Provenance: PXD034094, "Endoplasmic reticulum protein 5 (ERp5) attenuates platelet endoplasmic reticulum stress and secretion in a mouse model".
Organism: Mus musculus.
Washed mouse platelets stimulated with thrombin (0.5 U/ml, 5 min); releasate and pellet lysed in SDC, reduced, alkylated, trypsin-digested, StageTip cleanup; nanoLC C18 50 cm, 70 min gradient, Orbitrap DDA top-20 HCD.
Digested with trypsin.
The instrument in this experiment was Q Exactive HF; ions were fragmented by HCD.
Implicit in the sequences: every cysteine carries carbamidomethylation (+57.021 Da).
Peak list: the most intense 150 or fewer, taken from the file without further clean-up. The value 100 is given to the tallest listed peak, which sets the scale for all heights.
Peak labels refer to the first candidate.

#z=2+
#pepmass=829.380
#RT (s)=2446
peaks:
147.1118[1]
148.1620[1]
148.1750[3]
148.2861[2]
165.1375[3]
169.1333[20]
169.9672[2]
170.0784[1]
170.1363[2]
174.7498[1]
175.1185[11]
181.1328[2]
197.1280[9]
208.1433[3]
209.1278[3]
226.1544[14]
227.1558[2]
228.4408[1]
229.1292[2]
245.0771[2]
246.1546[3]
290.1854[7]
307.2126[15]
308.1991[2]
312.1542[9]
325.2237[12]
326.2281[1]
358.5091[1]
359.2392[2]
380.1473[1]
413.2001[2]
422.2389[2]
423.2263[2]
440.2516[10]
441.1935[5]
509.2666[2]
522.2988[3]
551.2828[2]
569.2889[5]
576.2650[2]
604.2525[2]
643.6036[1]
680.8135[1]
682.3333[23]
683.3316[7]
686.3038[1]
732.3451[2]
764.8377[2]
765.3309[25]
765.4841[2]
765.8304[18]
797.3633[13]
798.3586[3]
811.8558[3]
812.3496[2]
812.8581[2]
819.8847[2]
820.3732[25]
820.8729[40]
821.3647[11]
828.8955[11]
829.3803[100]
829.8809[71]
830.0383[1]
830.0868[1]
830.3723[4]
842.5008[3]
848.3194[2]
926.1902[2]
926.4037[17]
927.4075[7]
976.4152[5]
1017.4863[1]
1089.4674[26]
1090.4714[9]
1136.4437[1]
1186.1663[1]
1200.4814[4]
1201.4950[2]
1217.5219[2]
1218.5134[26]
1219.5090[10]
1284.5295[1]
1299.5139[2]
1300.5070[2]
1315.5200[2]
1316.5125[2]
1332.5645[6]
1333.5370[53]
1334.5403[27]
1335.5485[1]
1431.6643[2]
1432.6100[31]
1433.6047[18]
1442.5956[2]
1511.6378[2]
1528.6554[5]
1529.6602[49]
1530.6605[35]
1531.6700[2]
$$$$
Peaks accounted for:
175.1185	y1
246.1546	y2
359.2392	y3
522.2988	y4
682.3333	y5
797.3633	y6
926.4037	y7
1089.4674	y8
1218.5134	y9
1333.5370	y10
1432.6100	y11
1529.6602	y12
765.3309	y12++
226.1544	b2
325.2237	b3
440.2516	b4
569.2889	b5
732.3451	b6
976.4152	b8
1136.4437	b9
1299.5139	b10
229.1292	y2-NH3
1200.4814	y9-H2O
1315.5200	y10-H2O
1316.5125	y10-NH3
1511.6378	y12-H2O
208.1433	b2-H2O
209.1278	b2-NH3
307.2126	b3-H2O
308.1991	b3-NH3
422.2389	b4-H2O
423.2263	b4-NH3
551.2828	b5-H2O
820.3732	precursor-H2O++
820.8729	precursor-NH3++
829.3803	precursor++
169.1333	internal PV-CO
197.1280	internal PV
245.0771	internal DQ(deam)
312.1542	internal PVD
441.1935	internal PVDQ(deam)
170.1363	internal PV-CO M+1
227.1558	b2 M+1
326.2281	b3 M+1
683.3316	y5 M+1
765.8304	y12++ M+1
829.8809	precursor++ M+1
927.4075	y7 M+1
1090.4714	y8 M+1
1201.4950	y9-H2O M+1
1219.5090	y9 M+1
1300.5070	b10 M+1
1334.5403	y10 M+1
1335.5485	y10 M+2
1433.6047	y11 M+1
1530.6605	y12 M+1
1531.6700	y12 M+2
Match: KPVDQ(deam)YEDCYLAR (99%)
Chemical formula: C72H108N18O25S; Calculated mass: 1656.7454 Da; Share of listed intensity explained: 88%; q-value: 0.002; Protein match: Serotransferrin (Tf, Q921I1); Position in protein: 252-264; Organism: Mus musculus; Order taken from the database: none